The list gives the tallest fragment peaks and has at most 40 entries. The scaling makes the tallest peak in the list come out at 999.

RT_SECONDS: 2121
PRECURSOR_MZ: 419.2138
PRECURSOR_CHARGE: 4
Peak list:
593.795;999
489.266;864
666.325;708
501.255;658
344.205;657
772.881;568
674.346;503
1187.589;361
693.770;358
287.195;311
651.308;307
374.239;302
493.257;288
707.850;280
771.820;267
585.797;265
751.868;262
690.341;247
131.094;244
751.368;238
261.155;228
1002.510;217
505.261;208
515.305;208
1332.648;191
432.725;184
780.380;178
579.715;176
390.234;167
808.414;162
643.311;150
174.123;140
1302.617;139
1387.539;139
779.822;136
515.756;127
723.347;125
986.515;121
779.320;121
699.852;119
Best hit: KDLDNAEEKADALNK (90%)
Modified residues: none; Bonds covered: 5 of 14; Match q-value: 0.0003; Protein's organism: Mus musculus; Observed mass: 1672.826 Da; Stretches of unproven order: K1-D2, N5-A6, E7-N14
Labelled peaks: z1 (131.094), c2 (261.155), c3 (374.239), c4 (489.266), z9++ (501.255), z11++ (593.795), z12++ (651.308), c6 (674.346), z13++ (707.850), c14++ (772.881), z9+H (1002.510), z11+H (1187.589), z12+H (1302.617)

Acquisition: Organism: Mus musculus. Sample conditions: material: hippocampal synaptosomes; treatment: DSSO cross-linking. Proteins were digested with trypsin. Instrument and fragmentation method: LTQ Orbitrap, ETD.